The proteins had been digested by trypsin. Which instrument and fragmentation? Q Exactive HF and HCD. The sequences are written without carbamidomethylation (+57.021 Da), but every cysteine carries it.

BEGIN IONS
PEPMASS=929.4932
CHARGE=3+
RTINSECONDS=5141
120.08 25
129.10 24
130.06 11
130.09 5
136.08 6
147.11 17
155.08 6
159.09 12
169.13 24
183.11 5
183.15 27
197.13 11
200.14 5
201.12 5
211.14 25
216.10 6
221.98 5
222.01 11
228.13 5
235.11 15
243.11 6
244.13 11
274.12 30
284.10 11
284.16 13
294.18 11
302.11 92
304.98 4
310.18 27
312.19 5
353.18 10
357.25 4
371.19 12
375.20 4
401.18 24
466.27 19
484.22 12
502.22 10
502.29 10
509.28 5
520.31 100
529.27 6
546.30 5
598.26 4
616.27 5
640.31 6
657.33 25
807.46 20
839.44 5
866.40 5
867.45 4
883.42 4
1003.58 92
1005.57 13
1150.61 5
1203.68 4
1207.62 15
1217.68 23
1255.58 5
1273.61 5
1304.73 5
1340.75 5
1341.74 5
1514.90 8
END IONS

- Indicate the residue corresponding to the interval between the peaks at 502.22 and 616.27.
  The gap is 114.05, which matches asparagine (N), residue mass 114.04.

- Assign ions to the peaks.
  y1 +K = 147.11 | y2 +Y = 310.18 | y4 +PI = 520.31 | y7 +SSI = 807.46 | y9 +PV = 1003.58 | y9++ = 502.29 | y11 +SL = 1203.68 | y12 +T = 1304.73 | y14 +PL = 1514.90 | b2 +DW = 302.11 | b3 +V = 401.18 | b4 +T = 502.22 | b5 +N = 616.27 | b8 +PGL = 883.42 | y1-H2O = 129.10 | y1-NH3 = 130.09 | b2-H2O = 284.10 | b4-H2O = 484.22 | b5-H2O = 598.26 | b8-NH3 = 866.40 | b11-NH3 = 1255.58 | a2 = 274.12 | PG internal = 155.08 | PV-CO internal = 169.13 | VT-H2O internal = 183.11 | PL-CO internal = 183.15 | PV internal = 197.13 | VT internal = 201.12 | PL internal = 211.14 | TN internal = 216.10 | NQ internal = 243.11 | PVS internal = 284.16 | PLT-H2O internal = 294.18 | PLT internal = 312.19 | PVSS internal = 371.19 | LFN internal = 375.20 | PGLFNQ internal = 657.33 | F immonium = 120.08 | Y immonium = 136.08 | W immonium = 159.09

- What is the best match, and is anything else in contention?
  DWVTNPGLFNQPLTSLPVSSIPIYK [secure, 99%]